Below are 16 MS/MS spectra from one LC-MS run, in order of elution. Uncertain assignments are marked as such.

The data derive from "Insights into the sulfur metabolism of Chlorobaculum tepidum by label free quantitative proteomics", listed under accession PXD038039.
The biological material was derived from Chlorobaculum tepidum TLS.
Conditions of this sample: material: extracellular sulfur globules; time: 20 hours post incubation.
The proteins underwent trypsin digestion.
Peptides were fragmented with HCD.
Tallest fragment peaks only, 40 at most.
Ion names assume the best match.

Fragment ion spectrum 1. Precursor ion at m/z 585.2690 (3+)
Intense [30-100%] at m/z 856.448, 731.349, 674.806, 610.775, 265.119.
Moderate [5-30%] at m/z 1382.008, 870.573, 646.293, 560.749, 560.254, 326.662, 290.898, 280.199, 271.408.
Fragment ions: y10(2+) = 646.29; y11(2+) = 674.81
Interpretation: EIYGRM(+15.99)KEYFM(+15.99)PSA
Estimated probability: 60%
Also possible: none

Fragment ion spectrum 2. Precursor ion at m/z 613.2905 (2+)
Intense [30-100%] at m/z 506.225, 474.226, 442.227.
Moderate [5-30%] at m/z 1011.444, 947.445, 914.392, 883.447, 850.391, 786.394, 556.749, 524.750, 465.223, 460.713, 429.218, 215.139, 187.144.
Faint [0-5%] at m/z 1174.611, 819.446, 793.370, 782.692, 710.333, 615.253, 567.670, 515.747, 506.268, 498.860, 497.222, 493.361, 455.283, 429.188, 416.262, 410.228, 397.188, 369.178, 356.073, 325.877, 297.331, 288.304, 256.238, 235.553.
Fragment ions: none
Interpretation: unidentified

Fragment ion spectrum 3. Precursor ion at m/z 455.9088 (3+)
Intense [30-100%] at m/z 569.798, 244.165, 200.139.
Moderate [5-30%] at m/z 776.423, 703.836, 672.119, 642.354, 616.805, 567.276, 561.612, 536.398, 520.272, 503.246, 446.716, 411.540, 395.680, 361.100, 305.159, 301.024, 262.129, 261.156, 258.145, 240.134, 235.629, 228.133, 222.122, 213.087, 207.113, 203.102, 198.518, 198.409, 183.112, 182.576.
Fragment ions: y2 = 261.16; y5 = 520.27; y7 = 776.42; y11(2+) = 569.80; b2 = 228.13; y5-NH3 = 503.25; a2 = 200.14
Interpretation: NIAGSFQKTTGNK
Estimated probability: 70%
Also possible: none

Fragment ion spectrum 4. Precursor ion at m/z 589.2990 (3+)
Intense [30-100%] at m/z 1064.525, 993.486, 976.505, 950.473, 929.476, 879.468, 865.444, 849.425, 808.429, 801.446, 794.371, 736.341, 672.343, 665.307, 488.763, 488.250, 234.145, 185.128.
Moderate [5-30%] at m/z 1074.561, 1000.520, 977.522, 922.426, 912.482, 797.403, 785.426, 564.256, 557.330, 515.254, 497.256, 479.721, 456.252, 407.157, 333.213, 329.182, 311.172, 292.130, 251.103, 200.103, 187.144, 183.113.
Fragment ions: y5 = 557.33; y9 = 1074.56; y13(2+) = 797.40
Interpretation: ATDYQIM(+15.99)QNKPEAIK
Estimated probability: 60%
Also possible: none
Another precursor seems to contribute: GAVTIATNM(+15.99)AGR, 2+, precursor 589.30. Ions: b4 = 329.18; y5 = 564.26; y6 = 665.31; y7 = 736.34; y8 = 849.43; y9 = 950.47

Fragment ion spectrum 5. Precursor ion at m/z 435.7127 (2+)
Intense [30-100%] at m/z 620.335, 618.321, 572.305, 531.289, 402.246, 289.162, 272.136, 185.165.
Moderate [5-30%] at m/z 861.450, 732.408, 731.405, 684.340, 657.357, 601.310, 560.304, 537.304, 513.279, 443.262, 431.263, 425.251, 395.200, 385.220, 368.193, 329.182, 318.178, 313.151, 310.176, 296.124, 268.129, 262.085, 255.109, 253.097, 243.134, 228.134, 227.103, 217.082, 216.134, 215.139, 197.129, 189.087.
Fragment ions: y2 = 310.18; y5 = 537.30; y6 = 684.34
Interpretation: WM(+15.99)GGLYK
Estimated probability: 65%
Also possible: none
Another precursor seems to contribute: NSKIEISELNR, 3+, precursor 434.91. Ions: y2 = 289.16; y3 = 402.25; b4 = 443.26; y4 = 531.29; b5 = 572.31; y5 = 618.32; y6 = 731.41

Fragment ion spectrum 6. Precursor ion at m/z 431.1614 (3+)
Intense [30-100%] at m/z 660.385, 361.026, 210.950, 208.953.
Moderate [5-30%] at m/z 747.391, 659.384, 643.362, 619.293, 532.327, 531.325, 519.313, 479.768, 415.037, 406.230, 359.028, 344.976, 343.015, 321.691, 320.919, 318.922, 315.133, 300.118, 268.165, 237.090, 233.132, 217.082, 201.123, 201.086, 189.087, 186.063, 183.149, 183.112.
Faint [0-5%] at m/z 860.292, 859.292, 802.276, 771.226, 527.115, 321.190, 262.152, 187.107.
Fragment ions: none
Interpretation: unknown

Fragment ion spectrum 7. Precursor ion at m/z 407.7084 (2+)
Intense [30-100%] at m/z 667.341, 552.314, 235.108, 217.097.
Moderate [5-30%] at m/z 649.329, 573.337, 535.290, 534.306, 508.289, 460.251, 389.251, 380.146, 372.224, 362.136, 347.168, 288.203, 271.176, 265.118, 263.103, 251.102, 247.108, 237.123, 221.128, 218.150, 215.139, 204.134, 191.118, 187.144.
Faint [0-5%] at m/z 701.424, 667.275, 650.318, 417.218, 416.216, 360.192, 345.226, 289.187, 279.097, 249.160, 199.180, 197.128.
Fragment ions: none
Interpretation: unknown

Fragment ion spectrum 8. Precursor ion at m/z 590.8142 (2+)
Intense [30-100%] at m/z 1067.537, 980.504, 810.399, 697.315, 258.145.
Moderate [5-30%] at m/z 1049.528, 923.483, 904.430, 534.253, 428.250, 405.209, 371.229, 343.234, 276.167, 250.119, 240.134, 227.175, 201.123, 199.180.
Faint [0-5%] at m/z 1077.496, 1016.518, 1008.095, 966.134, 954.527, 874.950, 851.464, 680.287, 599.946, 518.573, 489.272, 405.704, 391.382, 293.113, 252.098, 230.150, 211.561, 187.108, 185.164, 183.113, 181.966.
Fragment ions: none
Interpretation: none found

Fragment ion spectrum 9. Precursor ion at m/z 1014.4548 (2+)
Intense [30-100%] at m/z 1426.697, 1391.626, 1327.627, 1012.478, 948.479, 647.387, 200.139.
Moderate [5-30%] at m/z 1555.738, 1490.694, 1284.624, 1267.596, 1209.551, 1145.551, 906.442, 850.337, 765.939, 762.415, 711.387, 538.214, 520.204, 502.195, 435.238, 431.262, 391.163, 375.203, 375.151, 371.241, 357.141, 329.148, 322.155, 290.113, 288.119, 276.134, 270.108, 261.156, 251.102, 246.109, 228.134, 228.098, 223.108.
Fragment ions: none
Interpretation: no reliable match

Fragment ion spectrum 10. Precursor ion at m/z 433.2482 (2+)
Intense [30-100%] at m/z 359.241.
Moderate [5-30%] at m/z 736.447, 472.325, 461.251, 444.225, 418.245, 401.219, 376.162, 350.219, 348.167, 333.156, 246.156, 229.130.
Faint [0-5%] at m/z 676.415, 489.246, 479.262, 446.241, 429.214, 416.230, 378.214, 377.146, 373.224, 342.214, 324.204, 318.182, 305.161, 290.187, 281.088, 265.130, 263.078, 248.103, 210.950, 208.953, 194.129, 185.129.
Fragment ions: none
Interpretation: no confident match

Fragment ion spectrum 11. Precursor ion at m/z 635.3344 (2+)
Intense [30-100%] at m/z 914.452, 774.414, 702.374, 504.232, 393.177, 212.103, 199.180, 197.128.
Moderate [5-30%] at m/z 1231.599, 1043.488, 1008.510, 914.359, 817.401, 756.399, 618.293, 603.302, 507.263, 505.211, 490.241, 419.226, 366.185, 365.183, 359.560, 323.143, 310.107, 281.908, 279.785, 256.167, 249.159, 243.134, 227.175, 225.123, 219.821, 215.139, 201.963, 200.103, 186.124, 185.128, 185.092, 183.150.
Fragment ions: none
Interpretation: no reliable match

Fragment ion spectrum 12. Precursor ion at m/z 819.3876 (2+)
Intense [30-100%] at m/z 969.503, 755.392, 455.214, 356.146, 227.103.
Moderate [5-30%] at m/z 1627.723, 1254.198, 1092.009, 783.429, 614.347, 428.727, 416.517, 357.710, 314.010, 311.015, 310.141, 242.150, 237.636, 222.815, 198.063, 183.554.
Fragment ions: none
Interpretation: no reliable match

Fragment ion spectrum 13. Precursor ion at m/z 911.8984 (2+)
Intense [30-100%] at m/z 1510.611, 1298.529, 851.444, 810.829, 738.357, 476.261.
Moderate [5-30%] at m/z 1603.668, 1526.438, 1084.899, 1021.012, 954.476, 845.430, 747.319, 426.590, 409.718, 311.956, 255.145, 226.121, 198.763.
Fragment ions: none
Interpretation: none found

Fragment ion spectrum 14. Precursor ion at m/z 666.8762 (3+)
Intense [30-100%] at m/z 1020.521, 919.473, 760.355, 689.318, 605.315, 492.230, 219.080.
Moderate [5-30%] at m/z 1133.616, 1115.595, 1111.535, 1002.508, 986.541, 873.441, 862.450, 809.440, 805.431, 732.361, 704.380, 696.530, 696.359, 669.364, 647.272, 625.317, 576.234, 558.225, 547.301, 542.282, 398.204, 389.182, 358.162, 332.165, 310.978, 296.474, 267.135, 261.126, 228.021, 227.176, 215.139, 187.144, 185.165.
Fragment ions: none
Interpretation: no reliable match

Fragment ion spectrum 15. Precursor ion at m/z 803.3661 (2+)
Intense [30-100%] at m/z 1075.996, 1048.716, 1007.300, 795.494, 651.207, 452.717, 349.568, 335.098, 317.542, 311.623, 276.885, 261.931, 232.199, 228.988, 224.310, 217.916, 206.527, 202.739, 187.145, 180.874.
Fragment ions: none
Interpretation: no reliable match

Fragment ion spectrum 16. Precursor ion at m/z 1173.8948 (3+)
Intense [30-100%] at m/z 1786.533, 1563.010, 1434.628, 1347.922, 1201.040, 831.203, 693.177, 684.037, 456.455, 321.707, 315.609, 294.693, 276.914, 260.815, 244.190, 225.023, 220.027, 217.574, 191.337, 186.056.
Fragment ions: none
Interpretation: unidentified